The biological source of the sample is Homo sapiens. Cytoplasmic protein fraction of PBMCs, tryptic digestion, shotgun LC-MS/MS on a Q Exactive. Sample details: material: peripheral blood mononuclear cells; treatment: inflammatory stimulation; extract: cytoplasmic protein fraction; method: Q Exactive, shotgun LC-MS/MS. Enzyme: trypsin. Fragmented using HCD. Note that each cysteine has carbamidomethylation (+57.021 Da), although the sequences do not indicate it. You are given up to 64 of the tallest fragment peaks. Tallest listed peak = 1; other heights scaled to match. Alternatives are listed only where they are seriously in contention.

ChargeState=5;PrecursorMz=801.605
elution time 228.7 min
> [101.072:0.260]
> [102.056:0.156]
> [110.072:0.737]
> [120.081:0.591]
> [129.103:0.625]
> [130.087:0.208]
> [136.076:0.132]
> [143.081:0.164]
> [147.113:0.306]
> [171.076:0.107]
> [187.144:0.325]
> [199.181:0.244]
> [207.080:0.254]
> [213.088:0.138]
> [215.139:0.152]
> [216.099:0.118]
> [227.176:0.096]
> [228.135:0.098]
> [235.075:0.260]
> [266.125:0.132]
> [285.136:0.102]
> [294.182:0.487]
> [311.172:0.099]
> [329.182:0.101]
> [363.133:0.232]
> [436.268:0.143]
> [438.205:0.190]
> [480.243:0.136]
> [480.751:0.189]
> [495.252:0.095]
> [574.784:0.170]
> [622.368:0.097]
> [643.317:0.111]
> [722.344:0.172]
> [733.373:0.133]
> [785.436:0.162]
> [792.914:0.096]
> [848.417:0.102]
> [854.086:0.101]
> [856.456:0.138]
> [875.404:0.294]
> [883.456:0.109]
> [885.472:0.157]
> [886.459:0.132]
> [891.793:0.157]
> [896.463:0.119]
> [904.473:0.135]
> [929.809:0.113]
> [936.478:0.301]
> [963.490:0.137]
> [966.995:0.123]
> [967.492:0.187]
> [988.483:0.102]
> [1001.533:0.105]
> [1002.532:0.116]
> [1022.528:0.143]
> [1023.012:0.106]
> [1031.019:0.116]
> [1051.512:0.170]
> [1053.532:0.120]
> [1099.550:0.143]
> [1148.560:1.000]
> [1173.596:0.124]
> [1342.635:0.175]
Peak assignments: 147.113 y1, 294.182 y2, 480.243 y4, 722.344 y6, 936.478 y8, 1051.512 y9, 1148.560 y10, 574.784 y10++, 643.317 y11++, 1342.635 y12, 885.472 y16++, 966.995 y17++, 1031.019 y18++, 1099.550 y19++, 733.373 y19+++, 854.086 y22+++, 891.793 y23+++, 235.075 b2, 363.133 b3, 875.404 b7, 438.205 b7++, 988.483 b8, 129.103 y1-H2O, 130.087 y1-NH3, 171.076 b2-CH4SO, 1053.532 b9-CH4SO, 963.490 b16-H2O++, 207.080 a2, 187.144 internal TI-CO, 199.181 internal II-CO, 213.088 internal PD, 215.139 internal TI, 216.099 internal SQ, 227.176 internal II, 228.135 internal NI, 266.125 internal HQ, 285.136 internal FH, 311.172 internal SQL-H2O, 329.182 internal SQL, 436.268 internal KLGH, 101.072 imm Q, 102.056 imm E, 110.072 imm H, 120.081 imm F, 136.076 imm Y, 967.492 y17++ isotope
Interpretation: M[Oxidation]SQLERNIETIINTFHQYSVKLGHPDTLNQGEFK (firm)
Formula: C176H275N49O56S | Calculated mass: 4002.9898 Da | Intensity explained: 82% | Bond coverage: 19 of 33 | Source protein: Protein S100-A9 (S100A9, P06702) | Residues: 5-38 | Species: Homo sapiens | Measured neutral mass: 4002.989 Da